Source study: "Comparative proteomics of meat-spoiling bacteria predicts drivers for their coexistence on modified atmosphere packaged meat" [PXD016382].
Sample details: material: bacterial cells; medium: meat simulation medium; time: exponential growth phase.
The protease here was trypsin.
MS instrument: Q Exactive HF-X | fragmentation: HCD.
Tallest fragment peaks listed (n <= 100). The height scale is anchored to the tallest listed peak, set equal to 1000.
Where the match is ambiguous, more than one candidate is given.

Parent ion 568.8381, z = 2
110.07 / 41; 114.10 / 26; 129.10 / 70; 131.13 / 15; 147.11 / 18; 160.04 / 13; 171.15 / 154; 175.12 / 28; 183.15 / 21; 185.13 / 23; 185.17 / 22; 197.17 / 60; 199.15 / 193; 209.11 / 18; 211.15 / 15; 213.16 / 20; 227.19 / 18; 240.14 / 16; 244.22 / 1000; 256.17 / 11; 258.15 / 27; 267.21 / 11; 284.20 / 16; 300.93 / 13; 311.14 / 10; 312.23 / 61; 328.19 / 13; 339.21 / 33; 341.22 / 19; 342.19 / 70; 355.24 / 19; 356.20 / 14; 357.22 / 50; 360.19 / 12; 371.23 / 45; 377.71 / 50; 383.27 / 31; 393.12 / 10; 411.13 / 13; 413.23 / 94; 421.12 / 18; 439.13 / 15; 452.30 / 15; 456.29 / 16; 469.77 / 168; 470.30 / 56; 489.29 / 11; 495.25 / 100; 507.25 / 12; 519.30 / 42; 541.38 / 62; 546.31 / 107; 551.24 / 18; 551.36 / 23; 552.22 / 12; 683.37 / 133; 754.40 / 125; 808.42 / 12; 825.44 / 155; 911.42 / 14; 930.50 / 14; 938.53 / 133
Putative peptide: VVIAAHGNSLR
Confidence: 0.99
Next best: n/a
Modified residues: none
Chemical formula: C49H85N17O14
Calculated monoisotopic mass: 1135.6462 Da
Intensity explained: 47%
Bond coverage: 8 of 10
Measured neutral mass: 1135.662 Da
Identified fragments:
m/z 110.07: H immonium
m/z 171.15: a2
m/z 175.12: y1
m/z 185.13: internal IA
m/z 185.17: internal VI-CO
m/z 199.15: b2
m/z 209.11: internal AH
m/z 213.16: internal VI
m/z 256.17: internal IAA
m/z 284.20: internal VIA
m/z 312.23: b3
m/z 342.19: y6++
m/z 377.71: y7++
m/z 383.27: b4
m/z 413.23: y8++
m/z 469.77: y9++
m/z 489.29: y4
m/z 519.30: y10++
m/z 546.31: y5
m/z 683.37: y6
m/z 754.40: y7
m/z 808.42: y8-NH3
m/z 825.44: y8
m/z 938.53: y9